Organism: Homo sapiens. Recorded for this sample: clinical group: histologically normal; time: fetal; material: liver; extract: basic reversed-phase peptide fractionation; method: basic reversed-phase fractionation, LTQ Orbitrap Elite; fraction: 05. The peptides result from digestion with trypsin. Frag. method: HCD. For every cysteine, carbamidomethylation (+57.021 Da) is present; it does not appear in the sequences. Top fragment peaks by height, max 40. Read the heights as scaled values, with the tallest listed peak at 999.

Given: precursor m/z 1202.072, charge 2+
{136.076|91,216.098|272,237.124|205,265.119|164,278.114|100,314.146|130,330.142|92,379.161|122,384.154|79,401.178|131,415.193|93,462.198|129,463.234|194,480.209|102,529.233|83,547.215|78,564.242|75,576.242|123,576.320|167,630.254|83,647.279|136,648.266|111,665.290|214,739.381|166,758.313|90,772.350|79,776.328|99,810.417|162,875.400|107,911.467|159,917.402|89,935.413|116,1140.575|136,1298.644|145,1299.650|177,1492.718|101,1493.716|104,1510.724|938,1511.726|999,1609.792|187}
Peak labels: 1511.73 [y15 isotope], 1510.72 [y15], 216.10 [int NT], 665.29 [b6], 237.12 [a2], 463.23 [y4], 1609.79 [y16], 1299.65 [y13 isotope], 576.32 [y5], 739.38 [y6], 265.12 [b2], 810.42 [y7], 911.47 [y8], 1298.64 [y13], 647.28 [b6-H2O], 1140.58 [y11], 401.18 [int NTNA], 314.15 [int NAQ], 462.20 [b4-H2O], 576.24 [b5-H2O], 379.16 [b3], 648.27 [b6-NH3], 1493.72 [y15-H2O isotope], 480.21 [b4], 1492.72 [y15-H2O], 278.11 [int YN], 776.33 [b7-NH3], 415.19 [int TNAQ], 330.14 [int NTN], 136.08 [immonium Y]
Peptide call: TYNTNAQVPDSAGTATAYLCGVK isolated at M+1 - probable
PTMs: only the fixed ones
Elemental formula: C102H160N28O37S
Calculated monoisotopic mass: 2401.1220 Da
Bonds covered: 13 of 22
Protein's organism: Homo sapiens
Observed mass: 2402.129 Da (M+1 peak)
Residues whose order the peaks leave open: T1-Y2, N5-A6, P9-D10, S11-A12, G13-A15, C20-K23